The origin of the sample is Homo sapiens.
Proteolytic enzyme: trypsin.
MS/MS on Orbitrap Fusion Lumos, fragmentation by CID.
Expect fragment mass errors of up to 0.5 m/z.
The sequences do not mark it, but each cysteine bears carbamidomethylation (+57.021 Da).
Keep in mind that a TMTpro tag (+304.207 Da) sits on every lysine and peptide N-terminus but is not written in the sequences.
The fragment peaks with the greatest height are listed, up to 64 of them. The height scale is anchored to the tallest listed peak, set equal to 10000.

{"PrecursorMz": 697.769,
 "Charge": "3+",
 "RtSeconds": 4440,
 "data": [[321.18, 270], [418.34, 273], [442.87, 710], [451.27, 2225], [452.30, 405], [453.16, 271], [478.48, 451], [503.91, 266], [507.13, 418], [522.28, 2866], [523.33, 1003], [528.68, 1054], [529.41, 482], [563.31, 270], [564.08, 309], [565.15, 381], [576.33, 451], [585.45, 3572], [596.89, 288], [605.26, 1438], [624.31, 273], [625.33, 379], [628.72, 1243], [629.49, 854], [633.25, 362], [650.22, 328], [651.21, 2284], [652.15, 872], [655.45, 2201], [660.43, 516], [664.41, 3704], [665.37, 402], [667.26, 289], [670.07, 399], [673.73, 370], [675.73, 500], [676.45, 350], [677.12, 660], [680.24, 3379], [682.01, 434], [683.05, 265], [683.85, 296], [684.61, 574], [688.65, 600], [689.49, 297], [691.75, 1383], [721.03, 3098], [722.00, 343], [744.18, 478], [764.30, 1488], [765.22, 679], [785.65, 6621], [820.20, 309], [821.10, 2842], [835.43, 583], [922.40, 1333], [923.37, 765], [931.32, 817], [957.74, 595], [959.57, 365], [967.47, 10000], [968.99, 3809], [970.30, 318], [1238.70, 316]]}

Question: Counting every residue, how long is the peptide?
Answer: 11 residues.

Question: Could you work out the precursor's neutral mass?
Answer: Evaluating 3 × (m/z − 1.00728) gives 2090.285 Da.

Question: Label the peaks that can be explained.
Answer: 451.27 = y1 +K | 522.28 = y2 +A | 651.21 = y3 +E | 764.30 = y4 +L | 835.43 = y5 +A | 418.34 = y5++ | 922.40 = y6 +S | 528.68 = b4++ | 585.45 = b5++ +I | 628.72 = b6++ +S | 664.41 = b7++ +A | 721.03 = b8++ +L | 785.65 = b9++ +E | 821.10 = b10++ +A | 633.25 = y3-H2O | 655.45 = b7-H2O++ | 691.75 = p-H2O+++ | 523.33 = y2 iso1 | 652.15 = y3 iso1 | 765.22 = y4 iso1 | 923.37 = y6 iso1

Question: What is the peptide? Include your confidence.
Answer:
  FKATISALEAK (0.99)

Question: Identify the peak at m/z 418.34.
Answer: The peak at m/z 418.34 is the ion y5++, which here means the last 5 residues (ALEAK), charge 2+.

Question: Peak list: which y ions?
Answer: y1, y2, y3, y4, y5 and y6.

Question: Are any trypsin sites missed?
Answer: 1; cleavage was missed after K2.